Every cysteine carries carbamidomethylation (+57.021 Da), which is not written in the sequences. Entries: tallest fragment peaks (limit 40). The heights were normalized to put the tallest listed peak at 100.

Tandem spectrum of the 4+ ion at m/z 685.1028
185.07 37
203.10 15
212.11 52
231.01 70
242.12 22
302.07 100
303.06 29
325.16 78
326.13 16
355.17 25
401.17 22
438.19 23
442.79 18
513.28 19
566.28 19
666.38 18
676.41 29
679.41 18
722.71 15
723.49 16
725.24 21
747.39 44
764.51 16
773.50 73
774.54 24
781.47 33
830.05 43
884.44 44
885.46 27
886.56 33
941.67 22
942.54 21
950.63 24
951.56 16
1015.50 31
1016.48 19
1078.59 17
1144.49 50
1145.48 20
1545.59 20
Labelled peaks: {"y1": 185.07, "y4": 513.28, "y5": 676.41, "y6": 747.39, "y7": 884.44, "y7²⁺": 442.79, "y8": 1015.50, "y9": 1144.49, "y12²⁺": 722.71, "y13": 1545.59, "y13²⁺": 773.50, "y14²⁺": 830.05, "y15²⁺": 886.56, "y16²⁺": 950.63, "b2": 231.01, "b3": 302.07, "b4": 401.17, "b7": 725.24, "y13-H2O²⁺": 764.51, "y16-H2O²⁺": 941.67, "a2": 203.10, "y7 M+1": 885.46, "y8 M+1": 1016.48, "y9 M+1": 1145.48}
Possible identities:
- DDAVPNLIQLITNSVEMHAYTVQR[Label:13C(6)15N(4)] (very high)
Monoisotopic mass: 2736.3780 Da | Explained intensity: 66% | Bonds covered: 16 of 23 | From protein: AP-1 complex subunit gamma-1 (AP1G1, O43747) | Protein positions: 435-458

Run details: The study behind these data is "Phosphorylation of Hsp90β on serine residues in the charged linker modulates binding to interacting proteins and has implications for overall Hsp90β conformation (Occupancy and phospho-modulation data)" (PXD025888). Sample source (organism): Homo sapiens. Measurements were performed with Orbitrap Fusion as the instrument. Expect fragment mass errors of up to 0.5 m/z.